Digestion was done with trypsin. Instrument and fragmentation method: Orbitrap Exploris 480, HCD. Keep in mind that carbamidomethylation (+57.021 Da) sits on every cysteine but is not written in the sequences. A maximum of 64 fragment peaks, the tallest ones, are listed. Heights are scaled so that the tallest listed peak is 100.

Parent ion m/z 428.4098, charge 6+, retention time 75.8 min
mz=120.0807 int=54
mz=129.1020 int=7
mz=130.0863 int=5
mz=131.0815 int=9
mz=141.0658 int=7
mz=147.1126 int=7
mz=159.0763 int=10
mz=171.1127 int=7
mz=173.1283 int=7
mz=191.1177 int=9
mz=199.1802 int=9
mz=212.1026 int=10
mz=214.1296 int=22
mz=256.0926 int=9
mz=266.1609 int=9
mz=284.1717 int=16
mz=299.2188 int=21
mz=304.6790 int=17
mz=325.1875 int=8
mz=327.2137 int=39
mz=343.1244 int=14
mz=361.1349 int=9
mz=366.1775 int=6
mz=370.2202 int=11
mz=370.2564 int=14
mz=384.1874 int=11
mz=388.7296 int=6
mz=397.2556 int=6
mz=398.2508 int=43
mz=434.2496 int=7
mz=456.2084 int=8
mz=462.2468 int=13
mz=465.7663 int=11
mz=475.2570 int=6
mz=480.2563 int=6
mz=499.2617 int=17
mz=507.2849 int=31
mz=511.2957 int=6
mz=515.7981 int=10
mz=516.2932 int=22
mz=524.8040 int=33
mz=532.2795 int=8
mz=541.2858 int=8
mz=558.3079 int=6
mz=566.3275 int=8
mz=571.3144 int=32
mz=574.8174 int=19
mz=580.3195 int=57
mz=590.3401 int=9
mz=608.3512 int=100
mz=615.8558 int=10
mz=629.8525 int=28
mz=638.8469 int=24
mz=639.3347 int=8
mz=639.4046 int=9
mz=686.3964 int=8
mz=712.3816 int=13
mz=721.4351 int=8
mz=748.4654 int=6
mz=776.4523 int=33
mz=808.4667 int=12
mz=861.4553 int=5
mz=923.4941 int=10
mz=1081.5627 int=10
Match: RGLAIQHPGTQVLIGTDSIPNLHK, 0.99
Molecular formula: C113H189N35O33
Theoretical neutral mass: 2564.4187 Da
Share of listed intensity explained: 69%
Backbone bonds with an ion: 18 of 23
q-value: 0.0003
Precursor neutral mass: 2564.415 Da
Residues whose order the peaks leave open: R1-G2, I5-H7, P8-G9, G15-T16
Annotated peaks: y1 +K 147.1126 | y2 +H 284.1717 | y3 +L 397.2556 | y4 +N 511.2957 | y5 +P 608.3512 | y5²⁺ 304.6790 | y6 +I 721.4351 | y7 +S 808.4667 | y8 +D 923.4941 | y8²⁺ 462.2468 | y10 +GT 1081.5627 | y10²⁺ 541.2858 | b2 +RG 214.1296 | b3 +L 327.2137 | b4 +A 398.2508 | b7 +IQH 776.4523 | b7²⁺ 388.7296 | b9²⁺ +PG 465.7663 | b10²⁺ +T 516.2932 | b11²⁺ +Q 580.3195 | b12²⁺ +V 629.8525 | b13²⁺ +L 686.3964 | y1-H2O 129.1020 | y1-NH3 130.0863 | y2-H2O 266.1609 | y10-H2O²⁺ 532.2795 | b4-NH3²⁺ 191.1177 | b10-H2O²⁺ 507.2849 | b11-H2O²⁺ 571.3144 | a3 299.2188 | a4 370.2564 | internal GT-CO 131.0815 | internal GT-H2O 141.0658 | internal GT 159.0763 | internal GL 171.1127 | internal PN 212.1026 | internal IPN 325.1875 | internal GTDS 361.1349 | internal PGTQ 384.1874